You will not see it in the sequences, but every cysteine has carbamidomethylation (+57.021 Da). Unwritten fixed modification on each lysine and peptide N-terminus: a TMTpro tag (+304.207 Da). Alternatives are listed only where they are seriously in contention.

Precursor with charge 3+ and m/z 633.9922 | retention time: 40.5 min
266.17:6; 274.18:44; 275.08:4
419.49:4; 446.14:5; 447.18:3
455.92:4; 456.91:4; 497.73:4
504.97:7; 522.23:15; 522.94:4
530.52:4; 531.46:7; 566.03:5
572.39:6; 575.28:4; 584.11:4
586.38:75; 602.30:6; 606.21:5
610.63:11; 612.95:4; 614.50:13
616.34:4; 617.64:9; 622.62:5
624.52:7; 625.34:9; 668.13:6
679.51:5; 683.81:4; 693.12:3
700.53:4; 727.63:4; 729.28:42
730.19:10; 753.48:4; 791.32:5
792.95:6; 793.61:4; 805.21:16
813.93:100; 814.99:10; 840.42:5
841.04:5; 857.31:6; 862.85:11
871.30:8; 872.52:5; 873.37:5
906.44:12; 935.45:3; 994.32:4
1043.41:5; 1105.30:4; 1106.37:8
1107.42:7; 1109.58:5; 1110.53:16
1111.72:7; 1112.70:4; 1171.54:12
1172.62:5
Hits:
1. TSWNIHQPGEGDVR (prob. 99%)
Modifications: only the fixed ones
Matched intensity: 56%
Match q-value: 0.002
Annotation:
266.17:6 "n/a"; 274.18:44 "y2"; 275.08:4 "n/a"
419.49:4 "n/a"; 446.14:5 "y4"; 447.18:3 "n/a"
455.92:4 "n/a"; 456.91:4 "n/a"; 497.73:4 "y9++"
504.97:7 "n/a"; 522.23:15 "b6++"; 522.94:4 "n/a"
530.52:4 "n/a"; 531.46:7 "n/a"; 566.03:5 "n/a"
572.39:6 "n/a"; 575.28:4 "y5"; 584.11:4 "n/a"
586.38:75 "b7++"; 602.30:6 "n/a"; 606.21:5 "n/a"
610.63:11 "n/a"; 612.95:4 "n/a"; 614.50:13 "n/a"
616.34:4 "n/a"; 617.64:9 "n/a"; 622.62:5 "n/a"
624.52:7 "n/a"; 625.34:9 "n/a"; 668.13:6 "n/a"
679.51:5 "n/a"; 683.81:4 "n/a"; 693.12:3 "n/a"
700.53:4 "n/a"; 727.63:4 "n/a"; 729.28:42 "y7"
730.19:10 "y7 isotope"; 753.48:4 "n/a"; 791.32:5 "n/a"
792.95:6 "n/a"; 793.61:4 "n/a"; 805.21:16 "b12-H2O++ or b12-NH3++"
813.93:100 "b12++"; 814.99:10 "n/a"; 840.42:5 "n/a"
841.04:5 "n/a"; 857.31:6 "y8"; 862.85:11 "n/a"
871.30:8 "n/a"; 872.52:5 "n/a"; 873.37:5 "n/a"
906.44:12 "b5"; 935.45:3 "n/a"; 994.32:4 "y9"
1043.41:5 "b6"; 1105.30:4 "n/a"; 1106.37:8 "n/a"
1107.42:7 "n/a"; 1109.58:5 "n/a"; 1110.53:16 "n/a"
1111.72:7 "n/a"; 1112.70:4 "n/a"; 1171.54:12 "b7"
1172.62:5 "b7 isotope"

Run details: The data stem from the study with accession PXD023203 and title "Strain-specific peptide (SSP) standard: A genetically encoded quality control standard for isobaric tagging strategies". Species sampled: Mus musculus. Experimental condition: material: liver; mixed channels: liver from 8 mouse strains (129S1/SvImJ, A/J, C57BL/6J, CAST/EiJ, NOD/ShiLtJ, NZO/HlLtJ, PWK/PhJ, WSB/EiJ). Digested with trypsin. The mass spectrometer used was Orbitrap Eclipse, with CID as the fragmentation method. Fragment tolerance: 0.5 m/z.